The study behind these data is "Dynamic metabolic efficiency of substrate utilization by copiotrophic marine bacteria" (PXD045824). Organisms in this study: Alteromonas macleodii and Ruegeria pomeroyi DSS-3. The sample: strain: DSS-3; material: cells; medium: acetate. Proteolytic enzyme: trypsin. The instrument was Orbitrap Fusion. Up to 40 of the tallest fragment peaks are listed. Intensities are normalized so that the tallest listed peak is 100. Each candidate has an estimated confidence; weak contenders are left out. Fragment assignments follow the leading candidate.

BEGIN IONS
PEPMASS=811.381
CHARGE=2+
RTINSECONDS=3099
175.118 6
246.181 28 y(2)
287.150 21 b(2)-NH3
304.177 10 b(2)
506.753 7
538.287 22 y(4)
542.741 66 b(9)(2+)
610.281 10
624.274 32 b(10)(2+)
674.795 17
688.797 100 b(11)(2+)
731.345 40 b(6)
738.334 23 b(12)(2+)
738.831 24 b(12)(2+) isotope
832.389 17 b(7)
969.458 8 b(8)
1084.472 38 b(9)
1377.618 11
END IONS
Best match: FRPNTDTHDYEVK (99%)
Modifications: none; Elemental formula: C71H104N20O24; Theoretical neutral mass: 1620.7532 Da; Share of listed intensity explained: 89%; From protein: Translation initiation factor IF-3 (infC, Q5LQ58); Location: 101-113; Neutral mass: 1620.747 Da